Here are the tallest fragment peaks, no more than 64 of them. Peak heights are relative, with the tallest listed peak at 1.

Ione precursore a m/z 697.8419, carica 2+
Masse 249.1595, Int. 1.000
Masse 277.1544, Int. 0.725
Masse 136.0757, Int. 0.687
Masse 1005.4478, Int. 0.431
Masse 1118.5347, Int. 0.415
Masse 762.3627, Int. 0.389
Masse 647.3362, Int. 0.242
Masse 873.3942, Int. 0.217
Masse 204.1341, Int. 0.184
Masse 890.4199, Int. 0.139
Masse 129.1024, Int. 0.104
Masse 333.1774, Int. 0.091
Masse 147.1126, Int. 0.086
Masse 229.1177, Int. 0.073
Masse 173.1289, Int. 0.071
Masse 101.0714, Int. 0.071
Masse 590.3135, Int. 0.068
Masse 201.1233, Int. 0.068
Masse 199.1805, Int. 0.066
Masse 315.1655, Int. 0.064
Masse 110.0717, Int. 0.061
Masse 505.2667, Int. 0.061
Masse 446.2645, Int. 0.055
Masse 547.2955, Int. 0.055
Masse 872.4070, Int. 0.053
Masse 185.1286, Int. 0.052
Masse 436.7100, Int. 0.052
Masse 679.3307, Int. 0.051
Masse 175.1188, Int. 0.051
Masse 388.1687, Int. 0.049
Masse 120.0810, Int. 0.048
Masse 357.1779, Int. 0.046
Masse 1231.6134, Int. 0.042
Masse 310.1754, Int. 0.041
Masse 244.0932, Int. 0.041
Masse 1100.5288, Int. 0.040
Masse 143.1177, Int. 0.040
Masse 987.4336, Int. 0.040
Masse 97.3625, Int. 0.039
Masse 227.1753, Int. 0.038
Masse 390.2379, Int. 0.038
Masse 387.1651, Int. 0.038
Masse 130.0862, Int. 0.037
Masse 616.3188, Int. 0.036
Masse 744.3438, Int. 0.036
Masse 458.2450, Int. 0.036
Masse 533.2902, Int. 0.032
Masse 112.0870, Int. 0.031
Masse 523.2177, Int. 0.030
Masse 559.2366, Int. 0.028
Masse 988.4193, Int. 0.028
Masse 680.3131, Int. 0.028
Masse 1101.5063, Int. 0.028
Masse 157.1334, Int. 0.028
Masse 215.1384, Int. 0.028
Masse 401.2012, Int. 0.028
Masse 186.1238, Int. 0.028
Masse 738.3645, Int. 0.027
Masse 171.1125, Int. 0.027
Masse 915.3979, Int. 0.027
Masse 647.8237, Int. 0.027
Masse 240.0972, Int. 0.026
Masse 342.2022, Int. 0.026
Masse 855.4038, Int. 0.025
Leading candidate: YLLDQN(deam)GGSLEGK
Posterior probability: 0.99
Mass error: -2.3 ppm
Bond coverage: 12 of 12
Order not fixed by the main ion series: none
Assigned peaks:
m/z 147.1126: y1
m/z 204.1341: y2
m/z 333.1774: y3
m/z 446.2645: y4
m/z 533.2902: y5
m/z 590.3135: y6
m/z 647.3362: y7
m/z 762.3627: y8
m/z 890.4199: y9
m/z 1005.4478: y10
m/z 1118.5347: y11
m/z 1231.6134: y12
m/z 277.1544: b2
m/z 390.2379: b3
m/z 505.2667: b4
m/z 129.1024: y1-18
m/z 130.0862: y1-17
m/z 186.1238: y2-18
m/z 315.1655: y3-18
m/z 872.4070: y9-18
m/z 873.3942: y9-17
m/z 436.7100: y9-18^2
m/z 987.4336: y10-18
m/z 988.4193: y10-17
m/z 1100.5288: y11-18
m/z 1101.5063: y11-17
m/z 249.1595: a2
m/z 173.1289: internal SL-28
m/z 199.1805: internal LL-28
m/z 201.1233: internal SL
m/z 227.1753: internal LL
m/z 229.1177: internal LD
m/z 244.0932: internal DQ
m/z 342.2022: internal LLD
m/z 357.1779: internal LDQ
m/z 101.0714: imm(Q)
m/z 136.0757: imm(Y)

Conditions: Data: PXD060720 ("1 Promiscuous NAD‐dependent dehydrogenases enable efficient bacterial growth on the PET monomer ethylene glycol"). The sample derives from Paracoccus denitrificans SD1. Sample conditions: material: cells. Proteolysis was carried out with trypsin. How were the spectra acquired? On Orbitrap Exploris 480, using HCD.